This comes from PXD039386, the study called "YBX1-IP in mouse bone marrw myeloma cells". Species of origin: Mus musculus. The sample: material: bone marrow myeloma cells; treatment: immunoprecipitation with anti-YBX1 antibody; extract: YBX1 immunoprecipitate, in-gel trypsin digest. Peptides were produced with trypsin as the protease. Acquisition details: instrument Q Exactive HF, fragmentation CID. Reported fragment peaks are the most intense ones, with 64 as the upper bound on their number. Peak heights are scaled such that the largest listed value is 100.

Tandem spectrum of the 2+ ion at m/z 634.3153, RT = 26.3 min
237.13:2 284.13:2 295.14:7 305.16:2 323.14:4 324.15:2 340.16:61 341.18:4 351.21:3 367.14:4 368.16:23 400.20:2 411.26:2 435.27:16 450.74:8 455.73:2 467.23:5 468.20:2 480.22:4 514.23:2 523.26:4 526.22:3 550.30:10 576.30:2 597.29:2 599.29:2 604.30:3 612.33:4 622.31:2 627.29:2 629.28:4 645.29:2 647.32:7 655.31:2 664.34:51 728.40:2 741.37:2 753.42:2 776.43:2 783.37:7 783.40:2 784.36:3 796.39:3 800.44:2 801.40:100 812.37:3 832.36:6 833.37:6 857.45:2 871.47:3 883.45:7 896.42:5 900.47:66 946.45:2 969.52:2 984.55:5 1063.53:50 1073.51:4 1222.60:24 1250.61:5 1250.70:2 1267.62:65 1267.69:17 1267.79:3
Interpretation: [+57.0215]-FYVHNDIFR (medium, 80%)
Neutral mass: 1266.616 Da
Peak labels: y3+ = 435.27 | y4+ = 550.30 | y5+ = 664.34 | y6+ = 801.40 | y7+ = 900.47 | y7++ = 450.74 | y8+ = 1063.53 | b2+ = 368.16 | b3+ = 467.23 | b4+ = 604.30 | b6+ = 833.37 | b7+ = 946.45 | y2-NH3+ = 305.16 | y5-NH3+ = 647.32 | y6-H2O+ = 783.40 | y6-NH3+ = 784.36 | y7-NH3+ = 883.45 | y8-H2O++ = 523.26 | a2+ = 340.16 | a4+ = 576.30 | precursor+ = 1267.62 | internal HND = 367.14 | internal YVH = 400.20 | internal HNDI = 480.22